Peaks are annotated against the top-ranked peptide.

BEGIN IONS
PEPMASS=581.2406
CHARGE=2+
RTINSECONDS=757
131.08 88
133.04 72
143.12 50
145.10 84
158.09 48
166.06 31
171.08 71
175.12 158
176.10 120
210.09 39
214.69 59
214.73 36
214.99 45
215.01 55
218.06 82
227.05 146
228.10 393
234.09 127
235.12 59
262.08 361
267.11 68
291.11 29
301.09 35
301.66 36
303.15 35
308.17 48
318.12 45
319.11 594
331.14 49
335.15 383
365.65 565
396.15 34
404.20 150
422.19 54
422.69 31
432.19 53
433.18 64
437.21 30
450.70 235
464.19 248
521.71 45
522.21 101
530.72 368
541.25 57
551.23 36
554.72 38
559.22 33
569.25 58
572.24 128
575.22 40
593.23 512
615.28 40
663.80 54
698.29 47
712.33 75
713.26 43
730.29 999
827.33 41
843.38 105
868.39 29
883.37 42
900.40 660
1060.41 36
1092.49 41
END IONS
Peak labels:
175.12: y1 +R
335.15: y2 +C(cam)
464.19: y3 +E
593.23: y4 +E
730.29: y5 +H
365.65: y5^2
843.38: y6 +I
422.19: y6^2
900.40: y7 +G
450.70: y7^2
530.72: y8^2 +C(cam)
262.08: b2 +TC(cam)
319.11: b3 +G
432.19: b4 +I
569.25: b5 +H
698.29: b6 +E
827.33: b7 +E
158.09: y1-17
318.12: y2-17
575.22: y4-18
713.26: y5-17
883.37: y7-17
521.71: y8-18^2
522.21: y8-17^2
301.09: b3-18
234.09: a2
291.11: a3
404.20: a4
541.25: a5
572.24: precursor-18^2
218.06: C(cam)G internal
267.11: HE internal
308.17: GIH internal
331.14: C(cam)GI internal
396.15: HEE internal
437.21: GIHE internal
133.04: C(cam) immonium
Proposed sequence: TC(cam)GIHEEC(cam)R
Posterior probability: 99%
Also possible: none close
Modifications: carbamidomethylation on C2 and carbamidomethylation on C8
Cleavages seen: 8 of 8
Specificity: one end was not made by the enzyme
Residues whose order the peaks leave open: none

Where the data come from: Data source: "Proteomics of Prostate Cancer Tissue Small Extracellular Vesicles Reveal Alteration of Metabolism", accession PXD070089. Sample: Mus musculus. Sample conditions: material: prostate tissue small extracellular vesicles; extract: ultracentrifugation with iodixanol density cushion. Protease used: trypsin. Fragmentation: HCD; instrument: Q Exactive HF.